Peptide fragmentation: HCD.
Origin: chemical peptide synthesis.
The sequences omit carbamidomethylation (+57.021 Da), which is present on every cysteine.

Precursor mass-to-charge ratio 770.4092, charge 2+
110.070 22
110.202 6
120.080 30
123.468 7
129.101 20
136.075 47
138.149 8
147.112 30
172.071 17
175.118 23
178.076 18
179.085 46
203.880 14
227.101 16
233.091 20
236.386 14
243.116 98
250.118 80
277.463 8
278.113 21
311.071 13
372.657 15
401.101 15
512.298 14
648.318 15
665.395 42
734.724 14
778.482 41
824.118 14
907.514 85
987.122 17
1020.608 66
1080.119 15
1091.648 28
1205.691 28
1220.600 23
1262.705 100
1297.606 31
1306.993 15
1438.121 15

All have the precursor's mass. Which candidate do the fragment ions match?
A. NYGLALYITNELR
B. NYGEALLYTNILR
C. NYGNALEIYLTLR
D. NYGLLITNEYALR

C, which is NYGNALEIYLTLR. Ion types: b and y; matched: 4 for A, 4 for B, 9 for C and 4 for D.

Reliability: near certain
Fragment ions: 136.075: imm(Y), 172.071: int(GN), 175.118: y1, 250.118: a2, 278.113: b2, 665.395: y5, 778.482: y6, 907.514: y7, 1020.608: y8, 1091.648: y9, 1205.691: y10, 1262.705: y11